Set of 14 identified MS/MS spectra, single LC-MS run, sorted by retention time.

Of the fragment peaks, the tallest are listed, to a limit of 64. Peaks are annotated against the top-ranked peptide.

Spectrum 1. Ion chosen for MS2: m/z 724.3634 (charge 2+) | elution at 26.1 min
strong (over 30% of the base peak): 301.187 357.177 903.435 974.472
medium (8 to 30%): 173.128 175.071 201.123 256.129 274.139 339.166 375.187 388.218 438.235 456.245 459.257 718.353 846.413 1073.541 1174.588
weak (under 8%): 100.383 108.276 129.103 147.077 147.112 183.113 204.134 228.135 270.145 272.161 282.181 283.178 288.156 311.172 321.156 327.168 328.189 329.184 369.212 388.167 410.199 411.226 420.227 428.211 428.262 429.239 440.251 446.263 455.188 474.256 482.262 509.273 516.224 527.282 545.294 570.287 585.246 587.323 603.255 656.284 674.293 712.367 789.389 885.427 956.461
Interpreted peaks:
- 129.10: y1-H2O
- 147.08: a2
- 147.11: y1
- 173.13: int. VT-CO
- 175.07: b2
- 183.11: int. VT-H2O
- 201.12: int. VT
- 204.13: y2
- 228.14: int. VAG
- 256.13: b3-H2O
- 270.15: int. SVT-H2O
- 272.16: int. TVA
- 274.14: b3
- 283.18: y3-H2O
- 288.16: int. SVT
- 301.19: y3
- 329.18: int. TVAG
- 357.18: b4-H2O
- 375.19: b4
- 388.17: int. GAMQ
- 388.22: y4
- 446.26: a5
- 456.25: b5-H2O
- 459.26: y5
- 474.26: b5
- 527.28: b6-H2O
- 545.29: b6
- 570.29: y6-NH3
- 712.37: b9-H2O
- 718.35: y7
- 789.39: y8
- 846.41: y9
- 885.43: y10-H2O
- 903.44: y10
- 956.46: y11-H2O
- 974.47: y11
- 1073.54: y12
- 1174.59: y13
Putative IDs: {"SSVTVAGGAMQASPGK": "99%"}

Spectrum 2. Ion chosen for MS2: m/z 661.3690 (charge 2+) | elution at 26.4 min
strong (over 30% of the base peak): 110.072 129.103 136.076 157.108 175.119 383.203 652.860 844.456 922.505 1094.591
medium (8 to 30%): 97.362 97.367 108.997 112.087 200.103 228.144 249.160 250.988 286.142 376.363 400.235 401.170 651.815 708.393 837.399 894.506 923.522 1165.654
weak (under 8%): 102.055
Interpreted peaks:
- 102.06: Imm-E
- 112.09: Imm-R-NH3
- 157.11: y1-H2O
- 175.12: y1
- 200.10: int. AQ
- 228.14: b2
- 383.20: y4-NH3
- 400.24: y4
- 652.86: precursor-NH3 2+
- 922.51: b9
- 1094.59: y11
- 1165.65: y12
Putative IDs: {"RAPEAQGLVPGAR": "90%"}

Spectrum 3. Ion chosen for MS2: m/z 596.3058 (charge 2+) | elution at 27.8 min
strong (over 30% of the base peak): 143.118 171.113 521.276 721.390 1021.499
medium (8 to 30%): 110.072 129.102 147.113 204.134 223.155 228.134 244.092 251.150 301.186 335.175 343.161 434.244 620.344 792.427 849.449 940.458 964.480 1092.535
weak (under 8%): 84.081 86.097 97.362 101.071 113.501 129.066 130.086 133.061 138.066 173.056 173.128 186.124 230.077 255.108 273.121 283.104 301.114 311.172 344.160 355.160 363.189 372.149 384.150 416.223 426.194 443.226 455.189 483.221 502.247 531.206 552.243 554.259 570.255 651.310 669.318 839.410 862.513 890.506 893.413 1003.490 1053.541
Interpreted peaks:
- 84.08: Imm-K-NH3
- 101.07: int. AG-CO
- 129.07: int. AG
- 129.10: y1-H2O
- 130.09: y1-NH3
- 143.12: a2
- 147.11: y1
- 171.11: b2
- 173.06: int. GD
- 186.12: y2-H2O
- 204.13: y2
- 228.13: b3
- 230.08: int. GDG
- 244.09: int. AGD
- 301.11: int. AGDG
- 335.18: y3
- 343.16: b4
- 416.22: y9-H2O 2+
- 434.24: y4
- 502.25: y11-H2O 2+
- 521.28: y5
- 554.26: b7-H2O
- 620.34: y6
- 721.39: y7
- 792.43: y8
- 849.45: y9
- 964.48: y10
- 1003.49: y11-H2O
- 1021.50: y11
- 1092.54: y12
Putative IDs: {"VAGDGATVSVMGK": "99%"}
Another precursor seems to contribute: HITYAELSEK (2+), giving b2 251.15, y3 363.19, y7 839.41, y8 940.46, y9 1053.54

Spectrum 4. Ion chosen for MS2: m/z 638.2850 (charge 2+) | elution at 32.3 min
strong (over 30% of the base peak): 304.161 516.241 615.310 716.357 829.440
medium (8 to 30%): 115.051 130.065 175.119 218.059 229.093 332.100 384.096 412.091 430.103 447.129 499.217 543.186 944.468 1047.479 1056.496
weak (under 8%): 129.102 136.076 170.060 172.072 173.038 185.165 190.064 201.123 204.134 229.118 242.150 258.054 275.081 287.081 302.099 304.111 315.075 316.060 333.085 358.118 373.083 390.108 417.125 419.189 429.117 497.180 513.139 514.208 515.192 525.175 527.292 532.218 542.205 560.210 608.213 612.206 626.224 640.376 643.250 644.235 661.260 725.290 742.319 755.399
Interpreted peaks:
- 115.05: b2
- 172.07: int. GN
- 175.12: y1
- 190.06: int. NC-CO
- 201.12: int. TV
- 218.06: int. NC
- 229.09: b3
- 229.12: int. DL
- 275.08: int. GNC
- 304.16: y2
- 315.08: b4-NH3
- 332.10: b4
- 333.09: int. NCD
- 390.11: int. GNCD
- 419.19: y3
- 429.12: b5-H2O
- 430.10: b5-NH3
- 447.13: b5
- 499.22: y4-NH3
- 516.24: y4
- 532.22: a6
- 542.21: b6-H2O
- 543.19: b6-NH3
- 560.21: b6
- 615.31: y5
- 643.25: b7-H2O
- 644.24: b7-NH3
- 661.26: b7
- 716.36: y6
- 742.32: b8-H2O
- 829.44: y7
- 944.47: y8
- 1047.48: y9
Putative IDs: {"GGNCDLTVPDER": "90%"}

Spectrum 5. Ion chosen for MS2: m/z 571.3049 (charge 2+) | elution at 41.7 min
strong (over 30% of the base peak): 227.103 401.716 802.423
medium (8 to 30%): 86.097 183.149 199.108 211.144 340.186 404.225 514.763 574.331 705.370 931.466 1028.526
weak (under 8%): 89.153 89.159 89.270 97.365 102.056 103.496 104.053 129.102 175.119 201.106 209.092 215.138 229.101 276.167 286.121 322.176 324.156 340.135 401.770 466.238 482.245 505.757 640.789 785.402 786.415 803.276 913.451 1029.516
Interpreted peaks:
- 86.10: Imm-L/I
- 102.06: Imm-E
- 104.05: Imm-M
- 175.12: y1
- 183.15: a2
- 199.11: int. PE-CO
- 201.11: int. PM-CO
- 209.09: int. PE-H2O
- 211.14: b2
- 227.10: int. PE
- 229.10: int. PM
- 276.17: y2
- 286.12: int. PMG
- 322.18: b3-H2O
- 324.16: int. PEP
- 340.19: b3
- 401.72: y7 2+
- 404.23: y3
- 466.24: y8 2+
- 505.76: y9-H2O 2+
- 514.76: y9 2+
- 574.33: y5
- 705.37: y6
- 785.40: y7-NH3
- 802.42: y7
- 913.45: y8-H2O
- 931.47: y8
- 1028.53: y9
Putative IDs: {"LPEPMGIQTR": "99%"}

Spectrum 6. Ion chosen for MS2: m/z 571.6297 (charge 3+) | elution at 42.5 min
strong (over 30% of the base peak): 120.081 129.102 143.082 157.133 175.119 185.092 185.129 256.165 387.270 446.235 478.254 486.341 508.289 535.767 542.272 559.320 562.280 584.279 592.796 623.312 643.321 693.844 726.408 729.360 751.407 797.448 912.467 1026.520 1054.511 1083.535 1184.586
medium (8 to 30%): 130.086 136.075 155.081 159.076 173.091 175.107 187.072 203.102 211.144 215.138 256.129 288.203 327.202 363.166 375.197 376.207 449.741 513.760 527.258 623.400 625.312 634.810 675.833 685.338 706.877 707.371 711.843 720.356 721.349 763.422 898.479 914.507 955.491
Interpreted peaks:
- 143.08: b2
- 155.08: int. AT-H2O
- 157.13: int. AI-CO
- 159.08: int. TG
- 173.09: int. AT
- 175.11: int. TT-CO
- 175.12: y1
- 185.09: int. TT-H2O
- 185.13: int. AI
- 187.07: int. DA
- 203.10: int. TT
- 256.17: b3
- 288.20: y2
- 327.20: b4
- 387.27: y3
- 486.34: y4
- 513.76: y9 2+
- 542.27: y10 2+
- 584.28: y11-NH3 2+
- 592.80: y11 2+
- 623.40: y5
- 634.81: y12-NH3 2+
- 643.32: y12 2+
- 685.34: y13-NH3 2+
- 693.84: y13 2+
- 720.36: y14-H2O 2+
- 726.41: y6
- 729.36: y14 2+
- 797.45: y7
- 912.47: y8
- 1026.52: y9
- 1083.54: y10
- 1184.59: y11
Putative IDs: {"AAIATTTGNDACHVVLR": "90%"}

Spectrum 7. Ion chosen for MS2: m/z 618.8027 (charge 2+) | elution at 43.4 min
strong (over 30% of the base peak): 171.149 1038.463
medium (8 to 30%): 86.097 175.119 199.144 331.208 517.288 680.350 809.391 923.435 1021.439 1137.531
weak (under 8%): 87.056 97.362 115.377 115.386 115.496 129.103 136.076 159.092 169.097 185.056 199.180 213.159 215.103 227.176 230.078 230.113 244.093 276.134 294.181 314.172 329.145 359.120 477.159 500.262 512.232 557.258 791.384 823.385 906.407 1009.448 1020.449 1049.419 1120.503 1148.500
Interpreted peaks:
- 87.06: Imm-N
- 136.08: Imm-Y
- 159.09: Imm-W
- 171.15: a2
- 175.12: y1
- 199.14: b2
- 215.10: int. VD
- 230.08: int. DN
- 244.09: int. NE
- 314.17: b3
- 329.15: int. VDN
- 331.21: y3
- 359.12: int. DNE
- 500.26: y4-NH3
- 517.29: y4
- 557.26: b5
- 680.35: y5
- 791.38: y6-H2O
- 809.39: y6
- 906.41: b7
- 923.44: y7
- 1020.45: y8-H2O
- 1021.44: y8-NH3
- 1038.46: y8
- 1120.50: y9-NH3
- 1137.53: y9
Putative IDs: {"VVDNEYWGVR": "99%"}

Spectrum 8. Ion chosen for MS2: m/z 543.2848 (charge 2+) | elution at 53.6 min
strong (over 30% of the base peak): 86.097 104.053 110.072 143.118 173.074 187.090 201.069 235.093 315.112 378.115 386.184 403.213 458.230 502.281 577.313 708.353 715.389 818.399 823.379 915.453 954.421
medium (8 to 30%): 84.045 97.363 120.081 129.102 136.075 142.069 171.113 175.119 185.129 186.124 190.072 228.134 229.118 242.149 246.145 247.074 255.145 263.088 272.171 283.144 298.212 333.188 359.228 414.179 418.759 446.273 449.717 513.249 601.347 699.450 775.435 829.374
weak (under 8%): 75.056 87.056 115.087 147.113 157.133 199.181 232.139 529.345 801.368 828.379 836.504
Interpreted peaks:
- 86.10: Imm-L/I
- 87.06: Imm-N
- 104.05: Imm-M
- 143.12: a2
- 171.11: b2
- 173.07: int. PC-CO
- 175.12: y1
- 201.07: int. PC
- 255.15: y2-NH3
- 272.17: y2
- 315.11: int. PCN
- 386.18: y3-NH3
- 403.21: y3
- 414.18: int. PCNV
- 449.72: y8-NH3 2+
- 458.23: y8 2+
- 502.28: y4
- 513.25: int. PCNVV
- 601.35: y5
- 715.39: y6
- 801.37: y7-NH3
- 818.40: y7
- 915.45: y8
Putative IDs: {"GIPCNVVMPR": "90%"}
Another precursor seems to contribute: MMDMMLTGR (2+), giving y2 232.14, b2 263.09, y3 333.19, b3 378.12, y4 446.27, y5 577.31, y6 708.35, y7 823.38, y8 954.42

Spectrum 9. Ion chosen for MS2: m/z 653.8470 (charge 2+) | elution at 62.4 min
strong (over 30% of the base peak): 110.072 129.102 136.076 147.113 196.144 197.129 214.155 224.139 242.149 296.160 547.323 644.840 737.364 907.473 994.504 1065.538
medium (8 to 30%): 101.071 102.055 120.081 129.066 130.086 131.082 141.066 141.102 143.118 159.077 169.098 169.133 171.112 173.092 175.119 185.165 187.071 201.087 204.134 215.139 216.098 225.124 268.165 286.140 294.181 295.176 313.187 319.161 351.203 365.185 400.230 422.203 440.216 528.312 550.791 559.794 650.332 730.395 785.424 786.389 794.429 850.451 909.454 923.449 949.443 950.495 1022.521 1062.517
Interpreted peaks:
- 101.07: a1
- 120.08: Imm-F
- 129.10: y1-H2O
- 130.09: y1-NH3
- 131.08: int. AS-CO
- 141.07: int. AS-H2O
- 143.12: int. GL-CO
- 147.11: y1
- 159.08: int. AS
- 169.13: int. PV-CO
- 171.11: int. GL
- 197.13: int. PV
- 214.16: a2
- 216.10: int. ASG
- 224.14: b2-H2O
- 225.12: b2-NH3
- 242.15: b2
- 294.18: y2
- 295.18: b3-H2O
- 296.16: b3-NH3
- 313.19: b3
- 351.20: y3
- 440.22: b5-NH3
- 547.32: y5
- 644.84: precursor-H2O 2+
- 650.33: y6
- 737.36: y7
- 850.45: y8
- 907.47: y9
- 994.50: y10
- 1065.54: y11
Putative IDs: {"QLASGLSCPVGFK": "90%"}

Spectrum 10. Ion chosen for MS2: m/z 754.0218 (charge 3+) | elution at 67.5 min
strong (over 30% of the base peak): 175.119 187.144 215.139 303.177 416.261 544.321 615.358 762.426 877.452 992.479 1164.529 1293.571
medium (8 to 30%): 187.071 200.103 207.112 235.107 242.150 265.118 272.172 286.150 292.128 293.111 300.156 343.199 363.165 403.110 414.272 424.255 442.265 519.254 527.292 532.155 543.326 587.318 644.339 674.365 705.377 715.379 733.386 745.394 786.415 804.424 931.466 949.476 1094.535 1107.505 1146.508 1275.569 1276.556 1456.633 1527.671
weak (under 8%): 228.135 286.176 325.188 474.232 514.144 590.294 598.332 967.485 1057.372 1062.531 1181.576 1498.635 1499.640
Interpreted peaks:
- 175.12: y1
- 187.14: a2
- 200.10: int. AQ
- 207.11: int. AY-CO
- 215.14: b2
- 228.14: int. AGV
- 235.11: int. AY
- 242.15: int. QI
- 265.12: int. YE-CO
- 286.15: y2-NH3
- 286.18: b3
- 292.13: int. YGA
- 293.11: int. YE
- 303.18: y2
- 325.19: b4-H2O
- 343.20: b4
- 363.17: int. YGAA
- 403.11: int. GDDD
- 414.27: a5
- 416.26: y3
- 424.26: b5-H2O
- 442.27: b5
- 527.29: y4-NH3
- 544.32: y4
- 587.32: b6-H2O
- 598.33: y5-NH3
- 615.36: y5
- 644.34: b7-H2O
- 715.38: b8-H2O
- 733.39: b8
- 745.39: y6-NH3
- 762.43: y6
- 786.42: b9-H2O
- 804.42: b9
- 877.45: y7
- 949.48: b10-H2O
- 967.49: b10
- 992.48: y8
- 1107.51: y9
- 1146.51: y10-H2O
- 1164.53: y10
- 1275.57: y11-H2O
- 1293.57: y11
- 1456.63: y12
- 1498.64: b15
- 1499.64: b15 isotope
- 1527.67: y13
Putative IDs: {"TLAGVYGAAYEGDDDFAQIQR": "99%"}
Another precursor seems to contribute: EGLLYEQMPTGLR (2+), giving b2 187.07, b3 300.16, y5 543.33, y6 674.37, y8 931.47, y9 1094.54

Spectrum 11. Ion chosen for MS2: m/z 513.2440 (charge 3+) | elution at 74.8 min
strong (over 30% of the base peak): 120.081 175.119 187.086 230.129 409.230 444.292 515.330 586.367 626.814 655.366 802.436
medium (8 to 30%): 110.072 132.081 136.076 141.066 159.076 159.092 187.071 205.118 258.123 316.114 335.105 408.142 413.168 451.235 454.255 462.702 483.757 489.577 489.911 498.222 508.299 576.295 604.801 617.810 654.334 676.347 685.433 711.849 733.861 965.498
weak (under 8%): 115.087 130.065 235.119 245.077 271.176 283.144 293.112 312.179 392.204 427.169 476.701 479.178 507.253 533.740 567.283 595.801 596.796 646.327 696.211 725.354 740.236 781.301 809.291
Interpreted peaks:
- 110.07: Imm-H
- 120.08: Imm-F
- 136.08: Imm-Y
- 159.08: int. AD-CO
- 159.09: Imm-W
- 175.12: y1
- 187.07: int. AD
- 205.12: y3 2+
- 230.13: a2
- 235.12: int. PH
- 245.08: int. DE
- 258.12: b2
- 293.11: int. EY
- 312.18: y2
- 316.11: int. ADE
- 392.20: y3-NH3
- 408.14: int. DEY
- 409.23: y3
- 479.18: int. ADEY
- 508.30: y4
- 655.37: y5
- 802.44: y6
- 965.50: y7
Putative IDs: {"AWADEYFFVPHR": "99%"}

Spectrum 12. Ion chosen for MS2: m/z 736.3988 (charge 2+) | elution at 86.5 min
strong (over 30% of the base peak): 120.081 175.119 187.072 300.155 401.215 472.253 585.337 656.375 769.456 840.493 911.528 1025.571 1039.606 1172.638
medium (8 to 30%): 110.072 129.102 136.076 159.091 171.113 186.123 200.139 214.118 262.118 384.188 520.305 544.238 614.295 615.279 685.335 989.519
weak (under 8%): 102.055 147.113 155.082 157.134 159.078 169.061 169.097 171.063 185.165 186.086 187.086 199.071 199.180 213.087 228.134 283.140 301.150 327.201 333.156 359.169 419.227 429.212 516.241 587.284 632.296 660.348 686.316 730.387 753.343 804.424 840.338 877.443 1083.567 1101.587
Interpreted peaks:
- 102.06: a1
- 120.08: Imm-F
- 159.08: a2
- 169.06: b2-H2O
- 169.10: int. AP
- 171.11: int. GL
- 175.12: y1
- 186.09: int. NA
- 187.07: b2
- 262.12: int. FN
- 300.16: b3
- 327.20: int. AALA
- 333.16: int. FNA
- 384.19: y3-NH3
- 401.22: y3
- 429.21: b4-H2O
- 472.25: y4
- 544.24: b5-NH3
- 585.34: y5
- 614.30: b6-H2O
- 615.28: b6-NH3
- 632.30: b6
- 656.38: y6
- 685.34: b7-H2O
- 686.32: b7-NH3
- 769.46: y7
- 840.49: y8
- 911.53: y9
- 1025.57: y10
- 1172.64: y11
Putative IDs: {"EGLFNAALALAPER": "99%"}

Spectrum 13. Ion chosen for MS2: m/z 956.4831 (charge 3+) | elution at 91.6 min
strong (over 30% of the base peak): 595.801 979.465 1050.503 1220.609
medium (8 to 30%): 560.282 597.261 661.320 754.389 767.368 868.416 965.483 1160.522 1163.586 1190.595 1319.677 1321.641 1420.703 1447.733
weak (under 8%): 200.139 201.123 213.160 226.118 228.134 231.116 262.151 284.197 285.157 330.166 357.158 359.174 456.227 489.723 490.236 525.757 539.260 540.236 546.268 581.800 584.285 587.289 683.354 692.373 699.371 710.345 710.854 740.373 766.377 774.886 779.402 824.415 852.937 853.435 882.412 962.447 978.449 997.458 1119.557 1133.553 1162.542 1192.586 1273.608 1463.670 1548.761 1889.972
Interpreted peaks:
- 200.14: int. VQ-CO
- 213.16: b2
- 226.12: int. PGA
- 228.13: int. VQ
- 231.12: int. MV
- 262.15: y2
- 284.20: b3
- 285.16: int. QVG
- 357.16: int. PGAM
- 359.17: int. MVQ
- 456.23: int. PGAMV
- 490.24: y9 2+
- 525.76: y10 2+
- 560.28: b11 2+
- 584.29: int. PGAMVQ
- 587.29: b12-NH3 2+
- 595.80: b12 2+
- 661.32: b13 2+
- 692.37: y6
- 710.85: b14 2+
- 754.39: b7
- 766.38: b15-NH3 2+
- 774.89: b15 2+
- 779.40: y7
- 824.42: b16 2+
- 852.94: b17 2+
- 853.44: b17 2+ isotope
- 882.41: y8
- 962.45: y9-NH3
- 965.48: b9
- 979.47: y9
- 1050.50: y10
- 1119.56: b11
- 1163.59: y11
- 1190.60: b12
- 1220.61: y12
- 1319.68: y13
- 1321.64: b13
- 1420.70: b14
- 1447.73: y14
- 1548.76: b15
Putative IDs: {"LVAAFHDPNPGAMVQVGLAPCSPFSVSR": "90%"}

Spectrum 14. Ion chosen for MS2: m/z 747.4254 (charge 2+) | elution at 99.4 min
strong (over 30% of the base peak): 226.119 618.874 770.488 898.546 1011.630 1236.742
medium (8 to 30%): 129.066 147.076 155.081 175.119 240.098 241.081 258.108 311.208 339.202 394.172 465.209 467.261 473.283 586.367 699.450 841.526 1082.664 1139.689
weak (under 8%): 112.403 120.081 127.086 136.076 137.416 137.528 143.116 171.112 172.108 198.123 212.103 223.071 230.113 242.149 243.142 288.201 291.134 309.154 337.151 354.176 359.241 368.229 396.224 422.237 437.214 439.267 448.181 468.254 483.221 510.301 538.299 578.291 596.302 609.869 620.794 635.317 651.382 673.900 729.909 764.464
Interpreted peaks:
- 127.09: int. PG-CO
- 129.07: int. GA
- 143.12: int. LG-CO
- 155.08: int. PG
- 171.11: int. LG
- 175.12: y1
- 198.12: int. QP-CO
- 226.12: int. QP
- 230.11: a2
- 240.10: b2-H2O
- 241.08: b2-NH3
- 242.15: int. GAL
- 258.11: b2
- 288.20: y2
- 337.15: b3-H2O
- 339.20: int. PGAL
- 354.18: int. QPGA
- 359.24: y3
- 394.17: b4-H2O
- 396.22: int. PGALG
- 465.21: b5-H2O
- 467.26: int. PGALGA
- 473.28: y4
- 483.22: b5
- 578.29: b6-H2O
- 586.37: y5
- 596.30: b6
- 618.87: y13 2+
- 635.32: b7-H2O
- 699.45: y6
- 770.49: y7
- 841.53: y8
- 898.55: y9
- 1011.63: y10
- 1082.66: y11
- 1139.69: y12
- 1236.74: y13
Putative IDs: {"EQPGALGAALLNALR": "99%"}

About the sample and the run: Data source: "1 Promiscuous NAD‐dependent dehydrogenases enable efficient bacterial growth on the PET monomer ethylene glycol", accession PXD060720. Sample from Paracoccus denitrificans SD1. Experimental condition: material: cells. Enzyme: trypsin. Instrument and fragmentation method: Orbitrap Exploris 480, HCD.